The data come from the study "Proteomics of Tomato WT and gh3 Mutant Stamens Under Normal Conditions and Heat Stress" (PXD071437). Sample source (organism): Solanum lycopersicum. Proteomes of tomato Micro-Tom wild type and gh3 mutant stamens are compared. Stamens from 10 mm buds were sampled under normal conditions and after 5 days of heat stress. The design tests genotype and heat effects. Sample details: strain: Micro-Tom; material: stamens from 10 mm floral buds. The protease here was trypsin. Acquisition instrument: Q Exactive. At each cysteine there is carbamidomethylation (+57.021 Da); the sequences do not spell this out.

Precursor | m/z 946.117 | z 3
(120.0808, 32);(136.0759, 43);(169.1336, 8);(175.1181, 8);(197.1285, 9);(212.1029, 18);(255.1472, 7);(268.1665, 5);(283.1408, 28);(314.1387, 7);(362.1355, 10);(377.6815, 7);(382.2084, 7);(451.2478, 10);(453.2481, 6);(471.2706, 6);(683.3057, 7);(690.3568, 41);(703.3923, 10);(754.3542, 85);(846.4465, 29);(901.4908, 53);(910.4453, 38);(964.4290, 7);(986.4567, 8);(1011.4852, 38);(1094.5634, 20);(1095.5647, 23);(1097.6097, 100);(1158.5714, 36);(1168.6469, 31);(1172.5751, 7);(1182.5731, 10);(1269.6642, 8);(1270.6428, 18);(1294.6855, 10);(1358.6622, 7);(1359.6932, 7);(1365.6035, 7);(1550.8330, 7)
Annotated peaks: {"y1": 175.1181, "y6": 754.3542, "y6^2": 377.6815, "y8": 910.4453, "y9": 1011.4852, "y10": 1158.5714, "y12": 1358.6622, "b9": 964.4290, "b13": 1365.6035, "y6-CH4SO": 690.3568, "y8-CH4SO": 846.4465, "y10-CH4SO": 1094.5634, "y12-CH4SO": 1294.6855, "b3-H2O": 362.1355, "imm F": 120.0808, "imm Y": 136.0759, "y10-CH4SO isotope": 1095.5647}
Ranking:
1. ESYPTDGTITDNAITVFTGVPTM(ox)YAR, probability 0.90
Formula: C124H190N30O44S
Theoretical neutral mass: 2835.3273 Da
Share of listed intensity explained: 54%
Bond coverage: 8 of 25
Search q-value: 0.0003
Organism: Solanum lycopersicum
Order taken from the database: E1-I9, T10-A13, T15-V16, G19-V20, P21-A25